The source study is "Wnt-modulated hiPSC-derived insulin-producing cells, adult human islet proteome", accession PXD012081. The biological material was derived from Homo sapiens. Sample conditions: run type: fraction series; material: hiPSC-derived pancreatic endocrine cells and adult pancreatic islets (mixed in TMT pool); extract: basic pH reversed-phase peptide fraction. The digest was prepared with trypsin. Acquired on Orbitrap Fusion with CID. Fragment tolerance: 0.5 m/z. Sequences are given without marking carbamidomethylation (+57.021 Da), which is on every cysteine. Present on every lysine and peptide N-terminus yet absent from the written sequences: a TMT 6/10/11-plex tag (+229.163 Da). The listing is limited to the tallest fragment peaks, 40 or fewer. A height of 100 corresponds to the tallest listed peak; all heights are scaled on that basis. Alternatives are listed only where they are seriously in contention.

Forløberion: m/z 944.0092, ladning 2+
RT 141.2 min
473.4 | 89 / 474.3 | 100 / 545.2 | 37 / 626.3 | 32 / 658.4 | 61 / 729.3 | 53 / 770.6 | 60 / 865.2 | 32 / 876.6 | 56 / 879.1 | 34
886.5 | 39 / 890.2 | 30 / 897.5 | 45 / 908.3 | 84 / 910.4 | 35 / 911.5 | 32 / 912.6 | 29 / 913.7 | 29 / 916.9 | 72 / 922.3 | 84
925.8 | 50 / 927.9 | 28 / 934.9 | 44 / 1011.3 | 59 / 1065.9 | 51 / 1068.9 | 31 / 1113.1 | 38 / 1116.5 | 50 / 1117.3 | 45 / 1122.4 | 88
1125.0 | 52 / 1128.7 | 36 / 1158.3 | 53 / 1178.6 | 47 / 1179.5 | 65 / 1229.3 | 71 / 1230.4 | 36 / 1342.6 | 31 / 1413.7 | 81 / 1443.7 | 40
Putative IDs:
1. EDALAFNSAISLPGPR: 90%
Modified residues: only the fixed ones
Molecular formula: C81[13C]4H136N21[15N]O26
Mass error: -3.3 ppm
From protein: Cyclin-A2 (CCNA2, P20248)
Organism: Homo sapiens
Observed mass: 1886.004 Da
Order not fixed by the main ion series: E1-D2, S8-I10, S11-R16
Assigned peaks: b2 at 474.3, y14 at 1413.7, y12 at 1229.3, b4 at 658.4, y10 at 1011.3, b6 at 876.6, b5 at 729.3, y11 at 1158.3, y9 at 897.5, p-18^2+ at 934.9, b3 at 545.2, y12 iso1 at 1230.4, y6 at 626.3, y13 at 1342.6